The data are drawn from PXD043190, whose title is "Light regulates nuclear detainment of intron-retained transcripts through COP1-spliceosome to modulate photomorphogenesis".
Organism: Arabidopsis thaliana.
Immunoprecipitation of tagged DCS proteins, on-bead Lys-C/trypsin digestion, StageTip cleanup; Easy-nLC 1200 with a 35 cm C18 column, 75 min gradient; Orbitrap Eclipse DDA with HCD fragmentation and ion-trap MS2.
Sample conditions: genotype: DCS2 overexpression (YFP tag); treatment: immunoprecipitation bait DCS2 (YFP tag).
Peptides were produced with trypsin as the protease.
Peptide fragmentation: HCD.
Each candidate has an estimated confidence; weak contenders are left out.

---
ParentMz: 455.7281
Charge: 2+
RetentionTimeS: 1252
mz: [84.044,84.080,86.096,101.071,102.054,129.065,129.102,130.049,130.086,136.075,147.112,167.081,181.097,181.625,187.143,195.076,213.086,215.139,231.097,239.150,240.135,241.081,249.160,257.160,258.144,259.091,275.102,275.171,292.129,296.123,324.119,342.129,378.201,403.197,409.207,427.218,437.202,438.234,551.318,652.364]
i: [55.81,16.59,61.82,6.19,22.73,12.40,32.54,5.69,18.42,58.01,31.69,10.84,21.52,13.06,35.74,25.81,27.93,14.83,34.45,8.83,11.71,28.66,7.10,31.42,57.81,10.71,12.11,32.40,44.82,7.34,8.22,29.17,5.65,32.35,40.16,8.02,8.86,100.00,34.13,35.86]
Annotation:
immonium E-H2O	84.044
immonium K-NH3	84.080
immonium L/I	86.096
immonium Q	101.071
a1	102.054
y1-H2O	129.102
y1-NH3	130.086
immonium Y	136.075
y1	147.112
internal TL-CO	187.143
internal TL	215.139
a2	231.097
b2-H2O	241.081
y2-H2O	257.160
y2-NH3	258.144
b2	259.091
y2	275.171
internal YQ	292.129
b3-H2O	342.129
internal TLY	378.201
y3	438.234
y4	551.318
y5	652.364
Interpretation: EETLYQK
Assignment confidence: 99%
Mods: none
Molecular formula: C40H63N9O15
Monoisotopic mass: 909.4444 Da
Mass error: -3.0 ppm
Matched intensity: 75%
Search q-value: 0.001
Cleavage: one end was not made by the enzyme
Order not fixed by the main ion series: none